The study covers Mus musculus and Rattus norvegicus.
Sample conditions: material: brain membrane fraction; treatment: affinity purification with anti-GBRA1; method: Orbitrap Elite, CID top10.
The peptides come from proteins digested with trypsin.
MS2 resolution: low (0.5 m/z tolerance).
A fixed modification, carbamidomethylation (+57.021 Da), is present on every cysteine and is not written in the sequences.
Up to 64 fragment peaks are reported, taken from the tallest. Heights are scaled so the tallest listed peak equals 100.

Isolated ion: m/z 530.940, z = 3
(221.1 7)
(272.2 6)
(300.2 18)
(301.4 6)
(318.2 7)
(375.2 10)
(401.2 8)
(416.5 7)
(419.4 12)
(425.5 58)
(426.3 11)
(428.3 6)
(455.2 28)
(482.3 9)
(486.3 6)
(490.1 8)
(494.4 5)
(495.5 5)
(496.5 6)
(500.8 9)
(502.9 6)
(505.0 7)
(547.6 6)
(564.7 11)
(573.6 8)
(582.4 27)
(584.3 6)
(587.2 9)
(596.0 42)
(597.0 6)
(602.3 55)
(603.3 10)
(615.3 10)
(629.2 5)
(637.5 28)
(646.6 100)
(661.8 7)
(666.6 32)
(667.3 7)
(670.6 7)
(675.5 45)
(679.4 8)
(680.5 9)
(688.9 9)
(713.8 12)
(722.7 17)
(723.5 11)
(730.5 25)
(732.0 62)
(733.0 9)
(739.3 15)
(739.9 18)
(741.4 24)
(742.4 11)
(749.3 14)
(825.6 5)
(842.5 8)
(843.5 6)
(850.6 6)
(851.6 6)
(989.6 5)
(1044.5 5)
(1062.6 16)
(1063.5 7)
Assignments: 318.2 y3 +NGK | 455.2 y4 +H | 602.3 y5 +F | 749.3 y6 +F | 375.2 y6++ | 1062.6 y9 +PDT | 582.4 y10++ +T | 675.5 y11++ +W | 732.0 y12++ +I | 428.3 b3 +KIW | 741.4 b6 +TPD | 842.5 b7 +T | 989.6 b8 +F | 637.5 b10++ +FH | 300.2 y3-H2O | 584.3 y5-H2O | 1044.5 y9-H2O | 486.3 b8-H2O++ | 713.8 b12-H2O++ | 425.5 b10+++ or y7++ | 482.3 b12+++ or y12-H2O+++ | 722.7 b12++ or y12-H2O++ | 603.3 y5 M+1 | 742.4 b6 M+1 | 1063.5 y9 M+1
Interpretation: KIWTPDTFFHNGK
Confidence: 0.99
Other candidates: none found
Calculated mass: 1589.7991 Da
Explained intensity: 51%
Bond coverage: 9 of 12
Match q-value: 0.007
Precursor neutral mass: 1589.798 Da
Stretches of unproven order: P5-D6, N11-K13